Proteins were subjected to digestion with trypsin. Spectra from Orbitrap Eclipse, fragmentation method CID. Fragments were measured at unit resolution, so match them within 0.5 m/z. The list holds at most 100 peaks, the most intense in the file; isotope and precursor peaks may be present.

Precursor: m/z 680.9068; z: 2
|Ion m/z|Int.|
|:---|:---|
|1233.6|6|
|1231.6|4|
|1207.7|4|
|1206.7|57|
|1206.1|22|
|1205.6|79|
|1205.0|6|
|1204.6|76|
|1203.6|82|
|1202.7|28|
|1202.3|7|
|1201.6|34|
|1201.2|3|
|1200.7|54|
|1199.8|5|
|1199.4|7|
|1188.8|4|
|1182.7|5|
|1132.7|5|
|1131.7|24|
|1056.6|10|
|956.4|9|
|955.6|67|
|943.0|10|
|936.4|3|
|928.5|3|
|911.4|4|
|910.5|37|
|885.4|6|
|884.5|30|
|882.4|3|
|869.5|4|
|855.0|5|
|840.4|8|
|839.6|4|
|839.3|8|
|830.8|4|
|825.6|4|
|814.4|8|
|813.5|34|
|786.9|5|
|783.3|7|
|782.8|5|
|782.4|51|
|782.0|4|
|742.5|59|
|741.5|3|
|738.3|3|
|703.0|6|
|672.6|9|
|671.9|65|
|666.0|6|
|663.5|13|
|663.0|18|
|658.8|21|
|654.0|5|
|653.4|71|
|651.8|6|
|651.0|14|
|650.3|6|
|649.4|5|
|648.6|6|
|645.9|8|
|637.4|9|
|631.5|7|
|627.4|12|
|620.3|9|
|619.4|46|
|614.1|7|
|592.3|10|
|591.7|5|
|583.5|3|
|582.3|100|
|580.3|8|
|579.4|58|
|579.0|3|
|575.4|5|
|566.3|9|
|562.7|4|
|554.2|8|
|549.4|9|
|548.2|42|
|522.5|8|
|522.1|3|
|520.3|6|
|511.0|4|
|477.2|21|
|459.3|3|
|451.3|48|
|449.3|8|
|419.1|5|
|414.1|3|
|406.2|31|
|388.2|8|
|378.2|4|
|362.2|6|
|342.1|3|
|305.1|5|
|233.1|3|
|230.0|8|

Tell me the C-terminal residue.
Lysine [K].

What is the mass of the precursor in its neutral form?
It is 1359.799 Da, since (m/z − 1.00728) × 2 gives that value.

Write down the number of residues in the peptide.
The peptide is 8 residues long.

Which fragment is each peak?
y(7) 955.6, prec-18^2 671.9, y(4) 742.5, y(3) 579.4, b(5) 782.4, y(1) 451.3, b(4) 619.4, b(3) 548.2, b(7) 910.5, y(5) 813.5, b(1) 406.2, y(6) 884.5, b(2) 477.2, b(4) M+1 620.3, b(3) M+1 549.4, y(3) M+1 580.3, a(2) 449.3, y(5) M+1 814.4, y(2) 522.5, y(6) M+1 885.4, a(3) 520.3, b(7) M+1 911.4, a(1) 378.2, b(2)-18 459.3, a(7) 882.4

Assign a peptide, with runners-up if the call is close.
[TMTpro]-TAAAYGAK[TMTpro] (99%)

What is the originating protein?
glycerol-3-phosphate dehydrogenase (KY5_4861, A0A291QDU9), residues 187 to 194.

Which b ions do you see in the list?
b1, b2, b3, b4, b5 and b7.

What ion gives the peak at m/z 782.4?
Identity of m/z 782.4: b(5) - the first 5 residues (TAAAY), charge 1+.